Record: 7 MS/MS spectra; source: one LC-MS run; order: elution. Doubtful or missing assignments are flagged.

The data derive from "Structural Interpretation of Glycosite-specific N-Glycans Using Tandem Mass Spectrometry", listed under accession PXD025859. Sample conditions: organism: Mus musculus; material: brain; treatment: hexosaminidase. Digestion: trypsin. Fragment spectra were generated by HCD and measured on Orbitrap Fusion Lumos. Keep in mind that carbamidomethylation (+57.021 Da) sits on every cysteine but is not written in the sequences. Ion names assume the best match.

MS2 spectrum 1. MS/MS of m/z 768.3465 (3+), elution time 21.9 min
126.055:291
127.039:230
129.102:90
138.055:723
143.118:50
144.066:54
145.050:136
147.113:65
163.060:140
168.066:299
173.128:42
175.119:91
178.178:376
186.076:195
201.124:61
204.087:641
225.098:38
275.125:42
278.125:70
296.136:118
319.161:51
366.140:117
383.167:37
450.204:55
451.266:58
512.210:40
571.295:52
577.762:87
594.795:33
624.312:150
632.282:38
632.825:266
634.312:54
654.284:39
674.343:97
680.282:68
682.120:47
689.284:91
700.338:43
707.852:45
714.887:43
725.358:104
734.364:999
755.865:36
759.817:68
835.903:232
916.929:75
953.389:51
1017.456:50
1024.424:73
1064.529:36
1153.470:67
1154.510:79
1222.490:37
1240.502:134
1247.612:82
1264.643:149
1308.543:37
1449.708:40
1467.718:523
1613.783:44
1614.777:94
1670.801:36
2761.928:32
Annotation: 175.12 = y1+, 571.30 = y5+, 700.34 = y6+, 1064.53 = y9+, 201.12 = b2+, 451.27 = b4+, 173.13 = a2+, 138.06 = ox HexNAc fragment, 144.07 = ox HexNAc fragment, 168.07 = ox HexNAc-2H2O, 186.08 = ox HexNAc-H2O, 204.09 = ox HexNAc, 366.14 = ox HexHexNAc, 632.83 = Y0++, 734.36 = Y1++, 835.90 = Y2++, 916.93 = Y3++, 1264.64 = Y0+, 1467.72 = Y1+, 1613.78 = Y1+Fuc+, 1670.80 = Y2+, 278.13 = SAH-H2O internal, 296.14 = SAH internal
Match: SLLHN[+1038.3751]ETSAHR
Match confidence: high
Elemental formula: C92H151N21O47; Calculated mass: 2302.0071 Da; Intensity explained: 59%; Bond coverage: 5 of 10; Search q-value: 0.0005; Observed mass: 2302.018 Da

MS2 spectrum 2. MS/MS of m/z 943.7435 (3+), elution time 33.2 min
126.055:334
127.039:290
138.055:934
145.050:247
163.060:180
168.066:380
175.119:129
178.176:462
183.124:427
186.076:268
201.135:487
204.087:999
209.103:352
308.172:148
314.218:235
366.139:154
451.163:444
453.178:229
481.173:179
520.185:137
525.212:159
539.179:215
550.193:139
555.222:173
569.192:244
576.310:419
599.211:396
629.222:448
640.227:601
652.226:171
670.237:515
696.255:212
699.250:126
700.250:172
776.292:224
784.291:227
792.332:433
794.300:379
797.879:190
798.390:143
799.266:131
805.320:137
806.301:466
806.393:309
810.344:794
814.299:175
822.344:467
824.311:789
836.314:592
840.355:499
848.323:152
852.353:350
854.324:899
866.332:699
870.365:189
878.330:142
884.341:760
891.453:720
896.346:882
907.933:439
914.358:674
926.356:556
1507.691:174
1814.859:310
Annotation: 175.12 = y1+, 209.10 = b2+, 308.17 = b3+, 138.06 = ox HexNAc fragment, 168.07 = ox HexNAc-2H2O, 186.08 = ox HexNAc-H2O, 204.09 = ox HexNAc, 366.14 = ox HexHexNAc, 806.39 = Y0++, 907.93 = Y1++, 1814.86 = Y1+
Match: HAVYWN[+1216.4229]SSNQHLR selected as M+1
Match confidence: high
Elemental formula: C117H178N26O55; Calculated mass: 2827.1931 Da; Intensity explained: 18%; Bond coverage: 3 of 12; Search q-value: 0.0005; Observed mass: 2828.209 Da (M+1 peak)

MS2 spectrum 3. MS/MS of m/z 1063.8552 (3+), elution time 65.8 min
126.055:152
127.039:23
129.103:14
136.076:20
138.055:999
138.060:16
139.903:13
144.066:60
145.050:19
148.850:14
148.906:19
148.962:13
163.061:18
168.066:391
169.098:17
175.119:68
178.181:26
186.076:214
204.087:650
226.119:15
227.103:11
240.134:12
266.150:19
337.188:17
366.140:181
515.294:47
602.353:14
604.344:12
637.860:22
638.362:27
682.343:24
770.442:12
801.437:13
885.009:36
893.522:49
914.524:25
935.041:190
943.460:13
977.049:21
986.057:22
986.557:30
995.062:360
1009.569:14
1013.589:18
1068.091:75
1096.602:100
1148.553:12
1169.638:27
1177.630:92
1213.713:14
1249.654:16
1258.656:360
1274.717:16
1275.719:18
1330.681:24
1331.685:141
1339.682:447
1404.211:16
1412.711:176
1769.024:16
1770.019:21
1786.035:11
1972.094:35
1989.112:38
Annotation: no assignments
Match: not identified
Observed mass: 3188.544 Da

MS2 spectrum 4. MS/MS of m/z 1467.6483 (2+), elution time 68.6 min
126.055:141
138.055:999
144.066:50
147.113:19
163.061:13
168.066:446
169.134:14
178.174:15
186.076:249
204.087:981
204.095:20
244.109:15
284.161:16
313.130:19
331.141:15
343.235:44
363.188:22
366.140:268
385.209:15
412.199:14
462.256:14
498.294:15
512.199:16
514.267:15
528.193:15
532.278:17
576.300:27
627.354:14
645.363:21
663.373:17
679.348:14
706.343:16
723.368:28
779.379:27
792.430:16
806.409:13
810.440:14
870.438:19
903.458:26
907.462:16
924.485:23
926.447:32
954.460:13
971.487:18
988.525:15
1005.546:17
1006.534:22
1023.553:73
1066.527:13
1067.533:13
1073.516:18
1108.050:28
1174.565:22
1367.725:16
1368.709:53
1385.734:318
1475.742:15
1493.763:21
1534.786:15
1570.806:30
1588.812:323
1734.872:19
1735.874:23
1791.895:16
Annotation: 147.11 = y1+, 363.19 = y3+, 462.26 = y4+, 576.30 = y5+, 723.37 = y6+, 870.44 = y7+, 971.49 = y8+, 663.37 = b6+, 810.44 = b7+, 924.49 = b8+, 1023.55 = b9+, 706.34 = y6-NH3+, 954.46 = y8-NH3+, 1067.53 = y9-NH3+, 284.16 = b3-H2O+, 498.29 = b5-H2O+, 645.36 = b6-H2O+, 792.43 = b7-H2O+, 907.46 = b8-NH3+, 1005.55 = b9-H2O+, 1006.53 = b9-NH3+, 138.06 = ox HexNAc fragment, 144.07 = ox HexNAc fragment, 168.07 = ox HexNAc-2H2O, 186.08 = ox HexNAc-H2O, 204.09 = ox HexNAc, 366.14 = ox HexHexNAc, 528.19 = ox Hex2HexNAc, 1385.73 = Y0+, 1588.81 = Y1+, 1791.90 = Y2+
Match: LSTLTFFNVSEK, glycosylated (about 1549 Da of glycan, composition uncertain)
Match confidence: high
Observed mass: 2933.282 Da

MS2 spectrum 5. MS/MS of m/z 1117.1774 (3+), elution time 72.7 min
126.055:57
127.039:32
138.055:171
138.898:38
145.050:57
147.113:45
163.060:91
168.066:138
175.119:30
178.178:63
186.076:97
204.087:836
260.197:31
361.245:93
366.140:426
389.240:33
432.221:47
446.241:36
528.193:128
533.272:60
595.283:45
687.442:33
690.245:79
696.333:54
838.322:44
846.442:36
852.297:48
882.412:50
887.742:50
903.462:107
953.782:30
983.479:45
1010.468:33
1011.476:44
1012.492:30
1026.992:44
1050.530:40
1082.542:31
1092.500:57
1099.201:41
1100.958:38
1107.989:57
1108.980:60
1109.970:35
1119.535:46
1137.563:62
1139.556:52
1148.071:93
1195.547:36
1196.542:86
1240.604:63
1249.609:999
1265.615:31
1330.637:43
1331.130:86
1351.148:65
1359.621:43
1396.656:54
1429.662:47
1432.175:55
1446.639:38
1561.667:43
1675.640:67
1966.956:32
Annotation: 147.11 = y1+, 260.20 = y2+, 361.25 = y3+, 687.44 = y6+, 446.24 = b4+, 533.27 = b5+, 138.06 = ox HexNAc fragment, 168.07 = ox HexNAc-2H2O, 186.08 = ox HexNAc-H2O, 204.09 = ox HexNAc, 366.14 = ox HexHexNAc, 528.19 = ox Hex2HexNAc, 1148.07 = Y0++, 1249.61 = Y1++, 1351.15 = Y2++, 1432.18 = Y3++
Match: AFNISPNDTSSGSCGINLVTLK and an N-glycan of composition HexNAc2Hex4 (+1054.370 Da), position not fixed by the fragments
Match confidence: high
Observed mass: 3348.510 Da

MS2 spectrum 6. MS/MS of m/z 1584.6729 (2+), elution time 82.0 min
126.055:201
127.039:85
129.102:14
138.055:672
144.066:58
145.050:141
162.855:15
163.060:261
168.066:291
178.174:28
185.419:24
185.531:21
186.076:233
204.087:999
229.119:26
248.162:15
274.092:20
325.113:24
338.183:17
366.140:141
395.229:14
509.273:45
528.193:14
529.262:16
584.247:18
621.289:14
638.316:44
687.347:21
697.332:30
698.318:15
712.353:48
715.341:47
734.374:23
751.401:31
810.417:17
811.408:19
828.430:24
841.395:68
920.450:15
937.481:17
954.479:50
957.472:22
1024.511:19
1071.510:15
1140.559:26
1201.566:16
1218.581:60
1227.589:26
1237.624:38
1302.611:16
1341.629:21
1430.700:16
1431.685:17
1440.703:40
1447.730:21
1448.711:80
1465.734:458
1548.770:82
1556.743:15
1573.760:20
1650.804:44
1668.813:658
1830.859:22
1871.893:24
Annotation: 248.16 = y2+, 395.23 = y3+, 509.27 = y4+, 638.32 = y5+, 751.40 = y6+, 937.48 = y7+, 1024.51 = y8+, 1237.62 = y10+, 229.12 = b2+, 529.26 = b5+, 715.34 = b6+, 828.43 = b7+, 957.47 = b8+, 1071.51 = b9+, 1218.58 = b10+, 129.10 = y1-H2O+, 621.29 = y5-NH3+, 734.37 = y6-NH3+, 920.45 = y7-NH3+, 697.33 = b6-H2O+, 698.32 = b6-NH3+, 810.42 = b7-H2O+, 811.41 = b7-NH3+, 1201.57 = b10-NH3+, 1302.61 = b11-NH3+, 687.35 = a6+, 138.06 = ox HexNAc fragment, 144.07 = ox HexNAc fragment, 168.07 = ox HexNAc-2H2O, 186.08 = ox HexNAc-H2O, 204.09 = ox HexNAc, 366.14 = ox HexHexNAc, 528.19 = ox Hex2HexNAc, 1465.73 = Y0+, 1668.81 = Y1+, 1871.89 = Y2+
Match: IDVNSWIENFTK plus an N-glycan near 1703 Da; its composition is open
Match confidence: high
Observed mass: 3167.331 Da

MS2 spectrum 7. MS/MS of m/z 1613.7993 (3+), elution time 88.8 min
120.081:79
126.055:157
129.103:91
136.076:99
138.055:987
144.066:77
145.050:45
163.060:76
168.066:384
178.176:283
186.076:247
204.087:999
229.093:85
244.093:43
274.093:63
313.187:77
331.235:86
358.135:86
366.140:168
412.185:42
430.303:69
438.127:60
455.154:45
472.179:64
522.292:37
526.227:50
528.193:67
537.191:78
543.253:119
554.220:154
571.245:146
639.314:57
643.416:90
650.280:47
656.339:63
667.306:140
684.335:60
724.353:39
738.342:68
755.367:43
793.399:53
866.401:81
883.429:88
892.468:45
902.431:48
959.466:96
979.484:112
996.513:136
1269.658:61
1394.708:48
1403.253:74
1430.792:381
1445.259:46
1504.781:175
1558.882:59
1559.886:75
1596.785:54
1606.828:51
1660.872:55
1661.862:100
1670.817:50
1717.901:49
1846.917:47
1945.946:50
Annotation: no assignments
Match: unassigned
Observed mass: 4838.376 Da